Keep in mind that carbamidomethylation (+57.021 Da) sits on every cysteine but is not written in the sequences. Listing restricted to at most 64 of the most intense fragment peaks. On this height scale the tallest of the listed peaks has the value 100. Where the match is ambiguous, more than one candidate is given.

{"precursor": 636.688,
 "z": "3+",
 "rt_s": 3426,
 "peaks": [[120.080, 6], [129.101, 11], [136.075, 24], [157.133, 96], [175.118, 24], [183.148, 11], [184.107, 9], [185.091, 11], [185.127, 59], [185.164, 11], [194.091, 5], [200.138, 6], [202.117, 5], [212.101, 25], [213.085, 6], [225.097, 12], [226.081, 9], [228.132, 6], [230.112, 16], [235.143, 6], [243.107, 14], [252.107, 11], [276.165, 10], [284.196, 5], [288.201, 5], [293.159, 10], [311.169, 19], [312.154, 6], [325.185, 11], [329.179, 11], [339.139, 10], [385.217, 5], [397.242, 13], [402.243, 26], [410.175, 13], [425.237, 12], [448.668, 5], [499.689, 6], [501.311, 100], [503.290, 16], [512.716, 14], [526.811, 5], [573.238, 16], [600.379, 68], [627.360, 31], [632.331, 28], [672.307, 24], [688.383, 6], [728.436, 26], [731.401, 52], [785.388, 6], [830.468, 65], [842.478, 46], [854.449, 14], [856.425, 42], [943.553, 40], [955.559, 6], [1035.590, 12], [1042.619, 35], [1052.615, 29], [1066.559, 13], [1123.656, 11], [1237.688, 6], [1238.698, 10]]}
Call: AIVYSHNAPLNQVVNLR
Confidence: secure, 99%
Mods: none | Chemical formula: C85H138N26O24 | Share of listed intensity explained: 59% | Bonds covered: 14 of 16 | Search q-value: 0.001 | Protein match: Dolichyl-diphosphooligosaccharide--protein glycosyltransferase subunit 1 (OST1, P41543) | Measured neutral mass: 1907.042 Da | Cleavage: one end was not made by the enzyme | Order not fixed by the main ion series: A1-I2, S5-H6
What each peak is: 136.075 (imm(Y)) | 157.133 (a2+) | 175.118 (y1+) | 185.127 (b2+) | 200.138 (LN-CO internal) | 225.097 (SH internal) | 228.132 (LN internal) | 243.107 (NQ internal) | 252.107 (HN internal) | 284.196 (b3+) | 288.201 (y2+) | 325.185 (PLN internal) | 339.139 (SHN internal) | 385.217 (y3-NH3+) | 402.243 (y3+) | 410.175 (SHNA internal) | 501.311 (y4+) | 526.811 (y9++) | 600.379 (y5+) | 728.436 (y6+) | 731.401 (y13++) | 785.388 (b7+) | 842.478 (y7+) | 856.425 (b8+) | 955.559 (y8+) | 1035.590 (y9-NH3+) | 1052.615 (y9+) | 1066.559 (b10+) | 1123.656 (y10+) | 1237.688 (y11+)

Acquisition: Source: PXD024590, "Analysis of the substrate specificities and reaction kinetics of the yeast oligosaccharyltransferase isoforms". The biological source of the sample is Saccharomyces cerevisiae. Recorded for this sample: strain: BY4742 derivative; material: purified oligosaccharyltransferase complex; genotype: OST3 complex only (ost6 deletion, OST3 overexpression, OST4-1D4 tag); extract: tryptic peptides, EndoH deglycosylated. Digestion: trypsin. MS2 spectra: HCD, acquired on Q Exactive.